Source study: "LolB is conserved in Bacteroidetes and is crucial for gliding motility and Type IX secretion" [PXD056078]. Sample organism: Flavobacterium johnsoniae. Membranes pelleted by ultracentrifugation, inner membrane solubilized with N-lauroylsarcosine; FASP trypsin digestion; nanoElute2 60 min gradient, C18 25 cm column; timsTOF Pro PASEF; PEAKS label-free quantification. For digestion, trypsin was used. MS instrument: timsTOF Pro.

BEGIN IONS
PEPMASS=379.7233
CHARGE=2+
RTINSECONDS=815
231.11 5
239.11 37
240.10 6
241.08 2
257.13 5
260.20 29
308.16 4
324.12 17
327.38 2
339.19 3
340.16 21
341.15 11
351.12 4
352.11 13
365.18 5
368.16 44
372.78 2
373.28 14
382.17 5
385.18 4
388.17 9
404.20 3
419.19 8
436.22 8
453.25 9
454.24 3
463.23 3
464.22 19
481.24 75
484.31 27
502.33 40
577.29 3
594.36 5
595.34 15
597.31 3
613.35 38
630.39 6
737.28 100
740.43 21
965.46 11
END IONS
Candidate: QAGLELK [about even, 60%]; or QAGELLK [less likely, 15%]; or anything else [less likely, 25%]
The peaks leave doubt about the order of one residue pair.
Peak assignments (first sequence):
240.10 → b3-NH3
257.13 → b3
260.20 → y2
481.24 → b5-H2O
484.31 → y4-H2O
502.33 → y4
613.35 → y6-NH3
630.39 → y6